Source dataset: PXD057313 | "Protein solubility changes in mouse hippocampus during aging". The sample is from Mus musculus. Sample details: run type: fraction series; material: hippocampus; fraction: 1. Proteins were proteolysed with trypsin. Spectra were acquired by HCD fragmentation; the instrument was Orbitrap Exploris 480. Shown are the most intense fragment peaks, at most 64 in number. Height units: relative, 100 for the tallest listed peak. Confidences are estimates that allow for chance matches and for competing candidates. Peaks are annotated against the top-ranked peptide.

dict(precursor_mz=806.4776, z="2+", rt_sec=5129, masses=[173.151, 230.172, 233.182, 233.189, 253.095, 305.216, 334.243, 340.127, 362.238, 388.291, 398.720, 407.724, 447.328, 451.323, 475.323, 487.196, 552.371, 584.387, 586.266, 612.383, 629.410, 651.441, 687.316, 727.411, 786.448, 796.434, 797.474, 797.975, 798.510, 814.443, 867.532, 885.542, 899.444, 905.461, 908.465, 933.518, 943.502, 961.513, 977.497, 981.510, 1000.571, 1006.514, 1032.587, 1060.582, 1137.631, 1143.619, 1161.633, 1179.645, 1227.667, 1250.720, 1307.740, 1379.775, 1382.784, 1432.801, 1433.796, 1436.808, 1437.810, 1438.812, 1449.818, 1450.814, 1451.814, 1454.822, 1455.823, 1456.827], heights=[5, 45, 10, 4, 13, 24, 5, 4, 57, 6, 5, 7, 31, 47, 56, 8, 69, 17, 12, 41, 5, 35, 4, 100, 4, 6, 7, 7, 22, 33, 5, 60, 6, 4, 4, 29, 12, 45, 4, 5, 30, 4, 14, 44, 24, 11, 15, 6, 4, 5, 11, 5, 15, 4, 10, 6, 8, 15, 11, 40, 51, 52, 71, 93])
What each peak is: [(451.32, "y1"), (552.37, "y2"), (651.44, "y3"), (798.51, "y4"), (885.54, "y5"), (1000.57, "y6"), (1137.63, "y7"), (1250.72, "y8"), (362.24, "b1"), (475.32, "b2"), (612.38, "b3"), (727.41, "b4"), (814.44, "b5"), (407.72, "b5++"), (961.51, "b6"), (1060.58, "b7"), (1161.63, "b8"), (867.53, "y5-H2O"), (796.43, "b5-H2O"), (398.72, "b5-H2O++"), (943.50, "b6-H2O"), (1143.62, "b8-H2O"), (334.24, "a1"), (447.33, "a2"), (584.39, "a3"), (786.45, "a5"), (933.52, "a6"), (1032.59, "a7"), (797.47, "parent-H2O++"), (253.10, "int(HD)"), (340.13, "int(HDS)"), (487.20, "int(HDSF)"), (305.22, "whole tag"), (797.98, "parent-H2O++ iso1")]
First choice: [TMTpro]-GIHDSFVTK[TMTpro] [near certain, 99%]
Formula: C61[13C]14H120N14[15N]4O20 | Monoisotopic mass: 1610.9277 Da | Precursor mass error: +8.0 ppm | Share of listed intensity explained: 63% | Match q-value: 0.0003 | Protein's organism: Mus musculus | Order not shown by the fragments: none